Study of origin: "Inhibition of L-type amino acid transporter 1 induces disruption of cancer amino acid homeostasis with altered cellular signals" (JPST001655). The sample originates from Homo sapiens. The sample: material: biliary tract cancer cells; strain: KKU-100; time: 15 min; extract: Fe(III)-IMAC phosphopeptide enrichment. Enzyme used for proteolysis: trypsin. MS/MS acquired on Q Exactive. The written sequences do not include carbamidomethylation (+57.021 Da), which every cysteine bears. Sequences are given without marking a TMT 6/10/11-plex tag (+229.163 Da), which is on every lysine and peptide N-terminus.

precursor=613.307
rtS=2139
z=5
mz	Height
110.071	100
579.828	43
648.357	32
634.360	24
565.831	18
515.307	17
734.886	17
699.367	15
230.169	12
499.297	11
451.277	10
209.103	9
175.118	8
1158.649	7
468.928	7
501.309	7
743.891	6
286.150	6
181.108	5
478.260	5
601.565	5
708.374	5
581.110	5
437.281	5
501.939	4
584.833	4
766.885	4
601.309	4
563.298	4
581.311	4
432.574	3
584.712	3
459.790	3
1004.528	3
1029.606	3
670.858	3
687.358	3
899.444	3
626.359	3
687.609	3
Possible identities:
  AKNEQEHHAGGDS(ph)QKDIM(ox)QR: 0.90
Mods: phosphorylation on S13 and oxidation on M18; Chemical formula: C115[13C]12H208N36[15N]3O44PS; Calculated monoisotopic mass: 3061.5009 Da; Explained intensity: 68%; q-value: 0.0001; Protein match: N-acetylgalactosaminyltransferase 7 (GALNT7, Q86SF2); Taxon: Homo sapiens; Order not fixed by the main ion series: A1-E4, G10-D16, I17-Q19
Ions assigned: y1 (175.118); y4 (563.298); b4++ (451.277); b5 (1029.606); b5++ (515.307); b6 (1158.649); b6++ (579.828); b7++ (648.357); b7+++ (432.574); b8+++ (478.260); b9+++ (501.939); y2-NH3 (286.150); y4-CH4SO (499.297); y12-H3PO4++ (766.885); b8-NH3++ (708.374); b9-NH3++ (743.891); int HA-CO (181.108); int HA (209.103); imm H (110.071); tag ion (230.169)